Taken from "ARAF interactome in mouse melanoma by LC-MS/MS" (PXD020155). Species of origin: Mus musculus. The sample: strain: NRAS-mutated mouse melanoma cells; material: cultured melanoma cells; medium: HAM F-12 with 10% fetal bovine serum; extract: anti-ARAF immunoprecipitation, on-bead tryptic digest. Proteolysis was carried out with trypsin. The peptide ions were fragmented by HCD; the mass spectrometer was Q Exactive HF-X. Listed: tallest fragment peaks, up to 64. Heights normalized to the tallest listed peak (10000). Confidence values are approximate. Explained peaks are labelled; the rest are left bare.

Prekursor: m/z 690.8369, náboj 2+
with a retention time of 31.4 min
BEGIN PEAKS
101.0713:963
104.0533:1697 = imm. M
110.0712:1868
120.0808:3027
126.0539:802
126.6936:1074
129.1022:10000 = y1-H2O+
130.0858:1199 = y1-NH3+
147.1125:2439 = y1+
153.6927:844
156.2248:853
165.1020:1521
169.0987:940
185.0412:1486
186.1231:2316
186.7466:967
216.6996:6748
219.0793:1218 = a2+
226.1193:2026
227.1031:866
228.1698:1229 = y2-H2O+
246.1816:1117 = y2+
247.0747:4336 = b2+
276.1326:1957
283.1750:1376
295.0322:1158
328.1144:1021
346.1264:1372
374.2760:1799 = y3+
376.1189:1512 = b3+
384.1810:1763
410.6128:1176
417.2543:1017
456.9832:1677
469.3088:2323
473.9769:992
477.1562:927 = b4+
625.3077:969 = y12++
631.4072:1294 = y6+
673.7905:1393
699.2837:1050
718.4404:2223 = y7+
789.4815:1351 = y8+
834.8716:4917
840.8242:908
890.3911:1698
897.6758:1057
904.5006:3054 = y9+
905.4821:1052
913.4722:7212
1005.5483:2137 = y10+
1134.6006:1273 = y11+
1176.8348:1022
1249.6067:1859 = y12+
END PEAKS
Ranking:
1. MDETDASSAVKVK [0.99]
Monoisotopic mass: 1379.6602 Da; Matched intensity: 40%; Bonds covered: 10 of 12; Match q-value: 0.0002; Source protein: TAR DNA-binding protein 43 (Tardbp, Q921F2); Species: Mus musculus; Precursor neutral mass: 1379.659 Da; Stretches of unproven order: S8-V10